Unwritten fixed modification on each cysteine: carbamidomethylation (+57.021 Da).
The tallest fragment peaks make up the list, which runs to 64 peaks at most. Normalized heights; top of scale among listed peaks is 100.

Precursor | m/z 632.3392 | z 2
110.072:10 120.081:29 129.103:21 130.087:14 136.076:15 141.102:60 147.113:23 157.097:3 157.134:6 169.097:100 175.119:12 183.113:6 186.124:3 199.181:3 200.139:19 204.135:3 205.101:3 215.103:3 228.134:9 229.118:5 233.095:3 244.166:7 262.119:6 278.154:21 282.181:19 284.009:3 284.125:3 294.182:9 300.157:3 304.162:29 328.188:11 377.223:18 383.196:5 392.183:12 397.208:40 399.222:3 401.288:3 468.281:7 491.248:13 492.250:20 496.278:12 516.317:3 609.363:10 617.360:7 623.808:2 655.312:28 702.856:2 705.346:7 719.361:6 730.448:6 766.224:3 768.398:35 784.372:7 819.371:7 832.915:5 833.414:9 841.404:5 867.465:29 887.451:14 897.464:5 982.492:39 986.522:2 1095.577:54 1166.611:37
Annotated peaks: 129.10 -> y1-H2O, 130.09 -> y1-NH3, 136.08 -> immonium Y, 141.10 -> a2, 147.11 -> y1, 169.10 -> b2, 215.10 -> internal DV, 229.12 -> internal LD, 278.15 -> y2, 282.18 -> b3, 300.16 -> internal ALD, 328.19 -> internal LDV, 377.22 -> y3, 392.18 -> internal LYD, 397.21 -> b4, 399.22 -> internal ALDV, 468.28 -> a5, 491.25 -> internal DVLY, 492.25 -> y4, 496.28 -> b5, 609.36 -> b6, 655.31 -> y5, 768.40 -> y6, 867.47 -> y7, 887.45 -> b8, 982.49 -> y8, 986.52 -> b9, 1095.58 -> y9, 1166.61 -> y10
Call: PALDVLYDVMK, high, 99%
Modified residues: none; Theoretical neutral mass: 1262.6581 Da; Precursor error: +4.6 ppm; Cleavages seen: 10 of 10; Protein match: Eukaryotic translation initiation factor 3 subunit A (EIF3A, Q14152); Organism: Homo sapiens; Neutral mass: 1262.664 Da

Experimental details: The sample originates from Homo sapiens. MS/MS fragmentation: HCD.